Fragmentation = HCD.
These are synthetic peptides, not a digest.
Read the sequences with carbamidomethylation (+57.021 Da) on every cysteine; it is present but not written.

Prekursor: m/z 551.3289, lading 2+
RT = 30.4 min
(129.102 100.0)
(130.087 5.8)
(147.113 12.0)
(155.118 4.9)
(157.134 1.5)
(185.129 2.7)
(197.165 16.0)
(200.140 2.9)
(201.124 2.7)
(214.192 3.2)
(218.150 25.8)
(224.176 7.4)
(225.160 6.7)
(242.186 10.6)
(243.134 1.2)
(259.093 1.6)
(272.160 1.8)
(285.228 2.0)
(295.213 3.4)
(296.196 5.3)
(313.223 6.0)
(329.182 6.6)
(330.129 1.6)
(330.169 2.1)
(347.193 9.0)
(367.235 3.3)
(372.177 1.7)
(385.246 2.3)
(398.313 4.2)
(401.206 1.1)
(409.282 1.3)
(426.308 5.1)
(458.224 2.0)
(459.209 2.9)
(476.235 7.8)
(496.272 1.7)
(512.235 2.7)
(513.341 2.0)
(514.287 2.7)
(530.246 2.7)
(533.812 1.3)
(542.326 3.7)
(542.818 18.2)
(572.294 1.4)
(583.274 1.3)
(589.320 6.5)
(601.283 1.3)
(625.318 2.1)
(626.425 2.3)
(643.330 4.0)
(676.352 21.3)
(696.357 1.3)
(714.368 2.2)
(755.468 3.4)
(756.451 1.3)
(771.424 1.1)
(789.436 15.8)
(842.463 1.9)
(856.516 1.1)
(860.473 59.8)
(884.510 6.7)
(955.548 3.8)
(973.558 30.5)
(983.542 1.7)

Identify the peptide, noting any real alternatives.
KLALSLEEAK
Confidence: almost certain, 99%

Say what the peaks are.
y1-18 129.102, y1-17 130.087, y1 147.113, internal LA-28 157.134, internal LA 185.129, y2-18 200.140, y2-17 201.124, a2 214.192, y2 218.150, b2-18 224.176, b2-17 225.160, b2 242.186, internal LE 243.134, internal EE 259.093, internal ALS 272.160, a3 285.228, b3-18 295.213, b3-17 296.196, b3 313.223, y3-18 329.182, internal EEA 330.129, y3-17 330.169, y3 347.193, internal LEE 372.177, internal LALS 385.246, a4 398.313, b4-17 409.282, b4 426.308, y4-18 458.224, y4-17 459.209, y4 476.235, b5 513.341, precursor-18^2 542.326, precursor-17^2 542.818, y5-17 572.294, y5 589.320, b6 626.425, y6 676.352, b7 755.468, y7-18 771.424, y7 789.436, y8-18 842.463, a8 856.516, y8 860.473, b8 884.510, b9 955.548, y9 973.558

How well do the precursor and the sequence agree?
That is an error of -0.8 ppm, since the calculated m/z is 551.3293.

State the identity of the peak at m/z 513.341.
The signal at m/z 513.341 is annotated b5: the first 5 residues (KLALS), charge 1+.

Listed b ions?
b2, b3, b4, b5, b6, b7, b8 and b9.